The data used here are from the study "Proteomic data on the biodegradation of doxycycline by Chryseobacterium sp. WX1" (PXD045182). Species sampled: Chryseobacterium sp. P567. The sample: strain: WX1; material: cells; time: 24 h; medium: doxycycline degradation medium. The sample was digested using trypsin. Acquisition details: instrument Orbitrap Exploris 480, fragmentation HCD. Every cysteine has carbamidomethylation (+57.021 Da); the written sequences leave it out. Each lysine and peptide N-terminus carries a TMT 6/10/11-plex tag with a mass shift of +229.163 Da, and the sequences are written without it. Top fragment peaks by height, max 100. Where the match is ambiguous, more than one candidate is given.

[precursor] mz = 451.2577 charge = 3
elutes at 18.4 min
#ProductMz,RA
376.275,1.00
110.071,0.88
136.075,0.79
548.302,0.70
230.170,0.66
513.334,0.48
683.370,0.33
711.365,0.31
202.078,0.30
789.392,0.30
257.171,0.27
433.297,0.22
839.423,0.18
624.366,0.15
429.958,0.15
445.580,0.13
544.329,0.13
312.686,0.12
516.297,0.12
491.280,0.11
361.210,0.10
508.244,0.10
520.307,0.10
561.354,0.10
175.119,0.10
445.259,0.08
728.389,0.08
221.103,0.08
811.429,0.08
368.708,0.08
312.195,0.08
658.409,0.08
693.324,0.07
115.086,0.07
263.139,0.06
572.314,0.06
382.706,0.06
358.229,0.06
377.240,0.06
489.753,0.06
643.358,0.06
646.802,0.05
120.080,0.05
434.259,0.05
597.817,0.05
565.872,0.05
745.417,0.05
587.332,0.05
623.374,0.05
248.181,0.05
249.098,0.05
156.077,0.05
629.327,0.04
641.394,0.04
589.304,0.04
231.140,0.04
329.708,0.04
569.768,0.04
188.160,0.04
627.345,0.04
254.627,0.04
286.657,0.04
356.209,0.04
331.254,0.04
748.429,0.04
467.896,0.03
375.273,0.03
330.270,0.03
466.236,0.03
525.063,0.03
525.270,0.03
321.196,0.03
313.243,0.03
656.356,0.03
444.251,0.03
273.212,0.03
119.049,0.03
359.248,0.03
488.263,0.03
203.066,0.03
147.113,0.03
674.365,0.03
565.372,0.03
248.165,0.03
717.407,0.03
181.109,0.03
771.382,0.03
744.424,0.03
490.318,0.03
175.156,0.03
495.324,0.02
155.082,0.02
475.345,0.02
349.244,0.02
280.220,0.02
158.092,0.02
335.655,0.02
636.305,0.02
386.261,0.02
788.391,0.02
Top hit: FGGGYQHK (98%)
PTMs: only the fixed ones | Theoretical neutral mass: 1350.7450 Da | Error: +4.6 ppm | Share of listed intensity explained: 61% | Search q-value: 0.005 | Protein: RNA ligase (ATP) (EU348_14590, A0A411DPP0) | Position in protein: 104-111 | Observed mass: 1350.751 Da | Peptide ends: one end was not made by the enzyme | Order taken from the database: none
Fragment matches: 376.275 = y(1)+ | 513.334 = y(2)+ | 257.171 = y(2)++ | 641.394 = y(3)+ | 321.196 = y(3)++ | 488.263 = y(7)++ | 377.240 = b(1)+ | 434.259 = b(2)+ | 491.280 = b(3)+ | 548.302 = b(4)+ | 711.365 = b(5)+ | 839.423 = b(6)+ | 359.248 = y(1)-NH3+ | 495.324 = y(2)-H2O+ | 624.366 = y(3)-NH3+ | 312.686 = y(3)-NH3++ | 349.244 = a(1)+ | 520.307 = a(4)+ | 683.370 = a(5)+ | 811.429 = a(6)+ | 445.580 = parent-NH3+++ | 110.071 = immonium H | 120.080 = immonium F | 136.075 = immonium Y | 230.170 = intact tag